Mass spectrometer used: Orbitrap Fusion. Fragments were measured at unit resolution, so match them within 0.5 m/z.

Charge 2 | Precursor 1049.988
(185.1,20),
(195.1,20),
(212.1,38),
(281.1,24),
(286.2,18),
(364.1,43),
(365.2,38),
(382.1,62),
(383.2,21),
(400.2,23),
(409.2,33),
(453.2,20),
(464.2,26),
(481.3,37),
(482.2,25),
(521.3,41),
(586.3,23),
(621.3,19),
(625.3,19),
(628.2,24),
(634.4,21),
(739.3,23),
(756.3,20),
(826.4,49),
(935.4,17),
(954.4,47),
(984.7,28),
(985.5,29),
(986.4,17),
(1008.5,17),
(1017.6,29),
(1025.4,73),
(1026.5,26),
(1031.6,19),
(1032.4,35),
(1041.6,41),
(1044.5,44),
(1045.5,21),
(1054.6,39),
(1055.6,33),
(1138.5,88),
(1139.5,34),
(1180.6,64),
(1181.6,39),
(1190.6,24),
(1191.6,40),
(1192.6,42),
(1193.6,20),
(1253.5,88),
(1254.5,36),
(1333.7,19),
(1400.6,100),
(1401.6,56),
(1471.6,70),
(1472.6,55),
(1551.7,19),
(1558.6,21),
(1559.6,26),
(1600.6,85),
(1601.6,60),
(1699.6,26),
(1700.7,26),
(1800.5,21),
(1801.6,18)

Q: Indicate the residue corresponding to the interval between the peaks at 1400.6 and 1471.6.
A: Between the peaks lies a gap of 71.0, matching alanine (A), for which the residue mass is 71.0.

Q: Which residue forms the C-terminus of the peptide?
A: R, that is, arginine.

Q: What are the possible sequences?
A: NPSTVEAFDLAQSNSEHSR[+10.0083] - very high

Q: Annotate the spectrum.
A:
ion	m/z
y1	185.1
y3	409.2
y5	625.3
y6	739.3
y7	826.4
y8	954.4
y9	1025.4
y10	1138.5
y11	1253.5
y12	1400.6
y13	1471.6
y14	1600.6
y15	1699.6
b2	212.1
b4	400.2
b6	628.2
y9-NH3	1008.5
y17-H2O++	935.4
b2-NH3	195.1
b3-H2O	281.1
b4-H2O	382.1
b5-H2O	481.3
y9 M+1	1026.5
y10 M+1	1139.5
y11 M+1	1254.5
y12 M+1	1401.6
y13 M+1	1472.6
y14 M+1	1601.6
y15 M+1	1700.7

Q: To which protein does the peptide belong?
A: Phosphoribosylformylglycinamidine synthase (PFAS, O15067), residues 213 to 231.

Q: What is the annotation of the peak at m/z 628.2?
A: Assignment for m/z 628.2: b6, i.e. the first 6 residues (NPSTVE), charge 1+.

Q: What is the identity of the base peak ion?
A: Identity of m/z 1400.6: y12 - the last 12 residues (FDLAQSNSEHSR), charge 1+.